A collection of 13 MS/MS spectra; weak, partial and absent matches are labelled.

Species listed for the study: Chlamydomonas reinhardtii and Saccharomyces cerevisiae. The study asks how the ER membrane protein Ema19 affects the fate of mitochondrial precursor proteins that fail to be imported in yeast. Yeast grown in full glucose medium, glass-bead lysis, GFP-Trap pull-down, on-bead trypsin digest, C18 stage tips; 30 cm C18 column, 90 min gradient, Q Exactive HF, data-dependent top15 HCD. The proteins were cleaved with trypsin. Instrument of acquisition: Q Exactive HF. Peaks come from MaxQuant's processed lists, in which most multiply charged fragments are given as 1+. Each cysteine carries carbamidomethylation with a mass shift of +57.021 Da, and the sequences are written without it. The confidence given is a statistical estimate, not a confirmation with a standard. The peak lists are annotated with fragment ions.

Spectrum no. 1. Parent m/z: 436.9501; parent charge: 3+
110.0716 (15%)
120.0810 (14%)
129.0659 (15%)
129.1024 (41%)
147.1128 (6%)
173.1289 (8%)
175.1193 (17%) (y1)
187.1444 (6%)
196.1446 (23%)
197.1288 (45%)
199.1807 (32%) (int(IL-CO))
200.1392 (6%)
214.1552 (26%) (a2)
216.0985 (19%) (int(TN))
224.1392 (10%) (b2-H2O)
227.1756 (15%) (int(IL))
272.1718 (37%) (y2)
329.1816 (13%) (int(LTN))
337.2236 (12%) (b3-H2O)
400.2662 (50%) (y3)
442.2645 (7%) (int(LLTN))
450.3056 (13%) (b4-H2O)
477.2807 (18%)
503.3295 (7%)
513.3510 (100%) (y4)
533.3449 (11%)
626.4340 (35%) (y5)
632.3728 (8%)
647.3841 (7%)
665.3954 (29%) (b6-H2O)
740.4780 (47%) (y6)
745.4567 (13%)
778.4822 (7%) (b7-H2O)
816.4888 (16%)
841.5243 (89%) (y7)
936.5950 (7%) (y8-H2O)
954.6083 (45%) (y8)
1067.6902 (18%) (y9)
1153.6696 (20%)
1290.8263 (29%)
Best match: QILLTNIIKPR
Match probability: 99%
Mods: none | Molecular formula: C60H109N17O15

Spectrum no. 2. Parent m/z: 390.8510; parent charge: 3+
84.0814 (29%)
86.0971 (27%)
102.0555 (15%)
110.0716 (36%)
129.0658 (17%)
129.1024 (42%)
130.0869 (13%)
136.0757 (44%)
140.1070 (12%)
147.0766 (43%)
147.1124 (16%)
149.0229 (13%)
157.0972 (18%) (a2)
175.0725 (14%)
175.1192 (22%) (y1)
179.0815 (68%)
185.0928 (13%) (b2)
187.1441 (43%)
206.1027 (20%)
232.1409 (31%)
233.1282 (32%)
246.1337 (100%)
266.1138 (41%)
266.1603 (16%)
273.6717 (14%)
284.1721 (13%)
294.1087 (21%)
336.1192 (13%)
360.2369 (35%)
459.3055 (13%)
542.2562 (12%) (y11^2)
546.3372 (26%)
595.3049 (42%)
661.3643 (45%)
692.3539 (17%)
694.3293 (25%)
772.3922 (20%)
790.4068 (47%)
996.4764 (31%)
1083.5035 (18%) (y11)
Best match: SPSPDAAADSPR
Match probability: 55%
Close rivals: SSNPSHPSTEK, probability 10%
Another sequence also explains some of the peaks.

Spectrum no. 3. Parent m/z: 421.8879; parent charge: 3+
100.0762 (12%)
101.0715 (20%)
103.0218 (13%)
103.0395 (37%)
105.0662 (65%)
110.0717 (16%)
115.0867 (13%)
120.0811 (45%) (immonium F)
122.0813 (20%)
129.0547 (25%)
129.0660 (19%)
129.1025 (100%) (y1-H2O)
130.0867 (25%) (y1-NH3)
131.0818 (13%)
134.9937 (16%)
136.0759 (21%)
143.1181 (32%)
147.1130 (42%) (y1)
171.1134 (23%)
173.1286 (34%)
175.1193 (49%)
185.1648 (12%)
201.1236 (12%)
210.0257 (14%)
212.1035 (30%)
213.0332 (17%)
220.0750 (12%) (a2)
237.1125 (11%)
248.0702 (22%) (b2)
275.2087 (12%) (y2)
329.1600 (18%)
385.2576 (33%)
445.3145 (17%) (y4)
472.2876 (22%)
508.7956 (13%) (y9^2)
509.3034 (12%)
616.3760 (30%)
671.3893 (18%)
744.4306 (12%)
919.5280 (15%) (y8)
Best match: SCPNFNVGIKK
Match probability: 99%
Mods: only the fixed ones | Molecular formula: C55H90N16O16S

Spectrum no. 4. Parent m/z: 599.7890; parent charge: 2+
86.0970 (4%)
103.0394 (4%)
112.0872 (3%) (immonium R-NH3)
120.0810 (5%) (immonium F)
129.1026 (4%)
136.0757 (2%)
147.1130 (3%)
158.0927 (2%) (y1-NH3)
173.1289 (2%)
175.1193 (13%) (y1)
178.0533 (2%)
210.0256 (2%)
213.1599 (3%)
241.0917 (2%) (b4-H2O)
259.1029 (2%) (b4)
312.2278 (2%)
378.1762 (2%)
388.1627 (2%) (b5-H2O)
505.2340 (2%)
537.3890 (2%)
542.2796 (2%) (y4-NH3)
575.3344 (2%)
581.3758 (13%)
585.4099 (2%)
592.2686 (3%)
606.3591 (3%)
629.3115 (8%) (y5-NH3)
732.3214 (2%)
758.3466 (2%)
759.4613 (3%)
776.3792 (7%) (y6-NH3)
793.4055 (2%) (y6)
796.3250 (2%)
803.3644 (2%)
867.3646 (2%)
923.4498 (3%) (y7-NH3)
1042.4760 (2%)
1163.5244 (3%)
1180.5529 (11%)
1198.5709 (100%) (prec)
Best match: GGGSFFSNNRR
Match probability: 90%
Mods: none | Molecular formula: C50H75N19O16

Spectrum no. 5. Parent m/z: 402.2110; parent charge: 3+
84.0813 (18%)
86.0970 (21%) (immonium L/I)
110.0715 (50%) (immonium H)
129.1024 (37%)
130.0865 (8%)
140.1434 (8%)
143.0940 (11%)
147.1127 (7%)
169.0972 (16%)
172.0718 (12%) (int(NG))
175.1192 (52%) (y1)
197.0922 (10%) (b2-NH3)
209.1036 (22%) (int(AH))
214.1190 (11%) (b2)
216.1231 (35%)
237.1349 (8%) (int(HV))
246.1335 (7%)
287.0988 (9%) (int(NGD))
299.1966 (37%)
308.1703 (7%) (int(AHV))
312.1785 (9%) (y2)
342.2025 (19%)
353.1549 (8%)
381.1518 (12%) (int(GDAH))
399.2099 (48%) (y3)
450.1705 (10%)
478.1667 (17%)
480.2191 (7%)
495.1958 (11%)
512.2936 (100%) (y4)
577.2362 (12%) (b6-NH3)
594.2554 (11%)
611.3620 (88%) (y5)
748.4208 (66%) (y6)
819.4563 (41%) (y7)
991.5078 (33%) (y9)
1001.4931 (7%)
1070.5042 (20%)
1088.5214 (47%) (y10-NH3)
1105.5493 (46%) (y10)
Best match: VNGDAHVISHR
Match probability: 99%
Mods: none | Molecular formula: C50H81N19O16

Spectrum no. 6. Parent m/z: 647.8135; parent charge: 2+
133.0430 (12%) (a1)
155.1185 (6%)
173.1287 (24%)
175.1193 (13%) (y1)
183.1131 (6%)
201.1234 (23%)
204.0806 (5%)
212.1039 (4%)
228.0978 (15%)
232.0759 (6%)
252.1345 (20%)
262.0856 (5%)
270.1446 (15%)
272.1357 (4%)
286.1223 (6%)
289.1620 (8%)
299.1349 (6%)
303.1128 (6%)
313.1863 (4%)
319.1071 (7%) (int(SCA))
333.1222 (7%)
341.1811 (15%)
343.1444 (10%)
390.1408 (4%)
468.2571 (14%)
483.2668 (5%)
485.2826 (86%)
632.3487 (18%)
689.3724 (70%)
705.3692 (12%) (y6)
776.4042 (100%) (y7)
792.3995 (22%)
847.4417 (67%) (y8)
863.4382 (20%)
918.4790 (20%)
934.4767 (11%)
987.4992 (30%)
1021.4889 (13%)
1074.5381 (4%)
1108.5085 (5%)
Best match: CSSLAALSCAVR
Match probability: 85%
Mods: only the fixed ones | Molecular formula: C51H91N17O18S2

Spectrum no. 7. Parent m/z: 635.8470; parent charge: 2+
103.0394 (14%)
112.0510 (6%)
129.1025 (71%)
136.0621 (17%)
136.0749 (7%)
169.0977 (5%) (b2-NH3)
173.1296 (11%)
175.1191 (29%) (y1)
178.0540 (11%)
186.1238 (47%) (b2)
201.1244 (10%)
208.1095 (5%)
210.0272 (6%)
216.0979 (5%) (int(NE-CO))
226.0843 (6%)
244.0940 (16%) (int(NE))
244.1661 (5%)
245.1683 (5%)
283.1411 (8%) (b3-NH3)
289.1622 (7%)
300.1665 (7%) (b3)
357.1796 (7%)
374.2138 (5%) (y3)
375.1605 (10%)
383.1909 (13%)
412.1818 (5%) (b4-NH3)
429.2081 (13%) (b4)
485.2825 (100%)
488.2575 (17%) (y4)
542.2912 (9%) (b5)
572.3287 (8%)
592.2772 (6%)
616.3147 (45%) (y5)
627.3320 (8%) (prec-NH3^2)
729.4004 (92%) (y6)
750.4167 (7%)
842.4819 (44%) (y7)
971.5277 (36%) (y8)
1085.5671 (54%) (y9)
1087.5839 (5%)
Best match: GKNEIIQNAQR
Match probability: 99%
Mods: none | Molecular formula: C52H91N19O18

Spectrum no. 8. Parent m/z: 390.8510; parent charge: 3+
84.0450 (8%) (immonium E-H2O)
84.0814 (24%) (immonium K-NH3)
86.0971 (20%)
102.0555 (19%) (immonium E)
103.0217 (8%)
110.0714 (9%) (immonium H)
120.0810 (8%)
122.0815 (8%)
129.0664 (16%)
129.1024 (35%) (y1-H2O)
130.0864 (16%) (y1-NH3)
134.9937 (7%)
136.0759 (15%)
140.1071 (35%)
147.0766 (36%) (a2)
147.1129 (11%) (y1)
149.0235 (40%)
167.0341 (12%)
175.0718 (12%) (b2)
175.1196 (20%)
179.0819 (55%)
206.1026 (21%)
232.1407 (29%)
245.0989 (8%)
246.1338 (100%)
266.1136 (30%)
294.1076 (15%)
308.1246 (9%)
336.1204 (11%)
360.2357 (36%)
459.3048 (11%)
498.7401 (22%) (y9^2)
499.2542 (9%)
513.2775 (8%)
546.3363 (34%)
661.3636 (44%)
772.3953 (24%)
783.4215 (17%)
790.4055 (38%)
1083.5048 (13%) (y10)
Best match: SSNPSHPSTEK
Match probability: 90%
Mods: none | Molecular formula: C47H75N15O20

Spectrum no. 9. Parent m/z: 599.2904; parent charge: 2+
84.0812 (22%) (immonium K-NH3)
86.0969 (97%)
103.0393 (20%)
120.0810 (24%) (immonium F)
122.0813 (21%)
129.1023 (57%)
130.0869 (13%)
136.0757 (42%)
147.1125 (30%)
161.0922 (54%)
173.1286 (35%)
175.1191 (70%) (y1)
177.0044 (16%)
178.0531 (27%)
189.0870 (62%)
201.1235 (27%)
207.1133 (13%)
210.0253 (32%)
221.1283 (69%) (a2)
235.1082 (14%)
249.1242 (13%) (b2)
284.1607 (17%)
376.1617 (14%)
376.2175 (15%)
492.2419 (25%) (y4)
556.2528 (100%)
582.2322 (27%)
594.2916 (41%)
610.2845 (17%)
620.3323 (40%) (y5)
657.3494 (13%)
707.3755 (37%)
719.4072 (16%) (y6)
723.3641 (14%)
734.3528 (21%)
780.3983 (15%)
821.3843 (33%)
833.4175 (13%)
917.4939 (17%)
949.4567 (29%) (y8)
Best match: TFDDVKTTDR
Match probability: 99%
Mods: none | Molecular formula: C50H80N14O20

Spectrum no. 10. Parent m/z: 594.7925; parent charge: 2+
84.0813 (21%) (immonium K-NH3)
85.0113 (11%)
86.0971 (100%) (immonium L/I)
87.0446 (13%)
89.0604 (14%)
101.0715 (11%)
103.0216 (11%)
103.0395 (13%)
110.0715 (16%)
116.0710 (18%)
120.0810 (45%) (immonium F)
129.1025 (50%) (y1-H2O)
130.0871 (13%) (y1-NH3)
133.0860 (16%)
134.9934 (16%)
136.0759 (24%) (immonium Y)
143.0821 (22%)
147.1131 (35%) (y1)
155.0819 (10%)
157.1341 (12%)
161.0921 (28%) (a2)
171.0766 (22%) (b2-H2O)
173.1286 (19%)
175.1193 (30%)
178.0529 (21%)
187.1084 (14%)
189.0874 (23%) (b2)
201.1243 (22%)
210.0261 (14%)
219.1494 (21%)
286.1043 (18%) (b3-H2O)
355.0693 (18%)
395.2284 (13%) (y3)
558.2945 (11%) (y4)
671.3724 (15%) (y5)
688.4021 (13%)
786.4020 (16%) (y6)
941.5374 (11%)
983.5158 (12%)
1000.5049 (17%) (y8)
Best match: STDVDLYTFK
Match probability: 99%
Mods: none | Molecular formula: C54H81N11O19

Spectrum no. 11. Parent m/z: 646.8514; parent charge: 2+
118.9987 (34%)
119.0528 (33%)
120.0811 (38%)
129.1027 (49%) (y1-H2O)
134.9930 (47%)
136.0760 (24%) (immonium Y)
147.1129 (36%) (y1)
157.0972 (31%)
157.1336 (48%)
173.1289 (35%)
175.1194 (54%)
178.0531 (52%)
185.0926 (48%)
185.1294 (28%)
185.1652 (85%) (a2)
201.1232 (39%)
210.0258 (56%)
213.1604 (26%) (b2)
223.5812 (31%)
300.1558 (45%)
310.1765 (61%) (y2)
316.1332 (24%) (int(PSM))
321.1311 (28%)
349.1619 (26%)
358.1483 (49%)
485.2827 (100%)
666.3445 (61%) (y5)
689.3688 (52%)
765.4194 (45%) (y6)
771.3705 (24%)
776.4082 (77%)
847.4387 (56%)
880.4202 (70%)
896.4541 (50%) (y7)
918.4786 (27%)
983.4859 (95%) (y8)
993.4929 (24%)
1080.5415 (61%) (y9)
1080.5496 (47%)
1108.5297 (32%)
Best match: LVPSMVLQDYK
Match probability: 99%
Mods: none | Molecular formula: C59H97N13O17S

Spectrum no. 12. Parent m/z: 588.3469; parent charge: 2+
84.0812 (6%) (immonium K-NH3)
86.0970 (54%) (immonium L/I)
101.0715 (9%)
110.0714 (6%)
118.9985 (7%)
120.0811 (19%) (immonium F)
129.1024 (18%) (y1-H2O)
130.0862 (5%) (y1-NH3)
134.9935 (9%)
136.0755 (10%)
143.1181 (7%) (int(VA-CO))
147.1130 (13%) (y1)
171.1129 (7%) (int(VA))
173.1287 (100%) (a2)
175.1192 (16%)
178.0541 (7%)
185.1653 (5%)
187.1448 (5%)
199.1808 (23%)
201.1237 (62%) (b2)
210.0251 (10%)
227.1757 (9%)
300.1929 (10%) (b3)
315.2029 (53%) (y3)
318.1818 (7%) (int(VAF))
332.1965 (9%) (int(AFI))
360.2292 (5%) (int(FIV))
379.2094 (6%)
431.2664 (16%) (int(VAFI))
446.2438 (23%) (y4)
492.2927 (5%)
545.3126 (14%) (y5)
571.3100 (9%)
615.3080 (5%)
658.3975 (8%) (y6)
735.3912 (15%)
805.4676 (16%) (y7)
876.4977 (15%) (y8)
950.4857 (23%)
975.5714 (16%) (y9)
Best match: TVVAFIVMPAK
Match probability: 99%
Mods: none | Molecular formula: C56H94N12O13S

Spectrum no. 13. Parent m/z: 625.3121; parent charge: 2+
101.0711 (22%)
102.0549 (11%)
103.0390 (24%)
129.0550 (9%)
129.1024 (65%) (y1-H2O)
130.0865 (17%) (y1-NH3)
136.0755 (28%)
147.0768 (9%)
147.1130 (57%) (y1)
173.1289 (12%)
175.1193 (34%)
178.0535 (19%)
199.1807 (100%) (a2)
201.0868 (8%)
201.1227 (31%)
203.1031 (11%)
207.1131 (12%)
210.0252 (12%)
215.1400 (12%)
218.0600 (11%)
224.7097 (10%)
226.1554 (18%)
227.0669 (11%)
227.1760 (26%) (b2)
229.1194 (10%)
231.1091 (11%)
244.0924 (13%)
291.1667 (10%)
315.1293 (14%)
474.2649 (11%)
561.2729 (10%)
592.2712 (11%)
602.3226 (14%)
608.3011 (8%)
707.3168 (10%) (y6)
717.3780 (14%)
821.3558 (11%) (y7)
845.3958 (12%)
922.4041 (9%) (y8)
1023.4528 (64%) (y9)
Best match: IITTNNNMNSK
Match probability: 99%
Mods: none | Molecular formula: C50H88N16O19S